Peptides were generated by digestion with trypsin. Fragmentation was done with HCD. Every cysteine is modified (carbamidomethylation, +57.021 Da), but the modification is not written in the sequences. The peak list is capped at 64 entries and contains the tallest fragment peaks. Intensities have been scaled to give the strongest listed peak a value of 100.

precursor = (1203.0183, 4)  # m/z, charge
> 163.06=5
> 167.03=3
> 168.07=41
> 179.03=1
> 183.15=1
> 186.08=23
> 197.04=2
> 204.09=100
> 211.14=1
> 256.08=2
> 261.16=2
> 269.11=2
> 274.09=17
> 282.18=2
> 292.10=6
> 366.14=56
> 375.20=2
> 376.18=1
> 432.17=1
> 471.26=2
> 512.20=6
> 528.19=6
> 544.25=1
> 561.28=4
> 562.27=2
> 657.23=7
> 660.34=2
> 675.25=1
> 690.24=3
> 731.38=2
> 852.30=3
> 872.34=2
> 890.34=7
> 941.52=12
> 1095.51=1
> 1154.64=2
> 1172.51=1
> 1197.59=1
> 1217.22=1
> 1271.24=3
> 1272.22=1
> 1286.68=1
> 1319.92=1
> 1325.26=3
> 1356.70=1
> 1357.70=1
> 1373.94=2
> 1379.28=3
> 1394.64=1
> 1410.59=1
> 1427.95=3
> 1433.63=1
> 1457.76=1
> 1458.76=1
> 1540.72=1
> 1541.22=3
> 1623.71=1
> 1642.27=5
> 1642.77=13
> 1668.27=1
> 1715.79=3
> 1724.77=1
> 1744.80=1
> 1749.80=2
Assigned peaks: 168.07 ox HexNAc-2H2O, 183.15 internal-PI-CO, 186.08 ox HexNAc-H2O, 204.09 ox HexNAc, 211.14 internal-PI, 261.16 y3, 269.11 b2, 282.18 internal-PIA, 366.14 ox HexHexNAc, 375.20 y4, 432.17 b3, 471.26 y9²⁺, 512.20 ox HexHexNAcFuc, 528.19 ox Hex2HexNAc, 544.25 y5-NH3, 561.28 y5, 660.34 y6, 675.25 b5, 731.38 y7, 872.34 b7-H2O, 890.34 b7, 941.52 y9, 1154.64 y11, 1356.70 y13, 1357.70 y13 iso1, 1410.59 b11, 1457.76 y14, 1458.76 y14 iso1, 1540.72 Y0²⁺, 1541.22 Y0²⁺ iso1, 1642.27 Y1²⁺, 1642.77 Y1²⁺ iso1
Suggested sequence: MHYDQSQPPYYNVTAMNVPIAVWNGGK carrying about 1728 Da of N-glycan of unsettled composition, taking the precursor as the M+1 isotope peak [probable]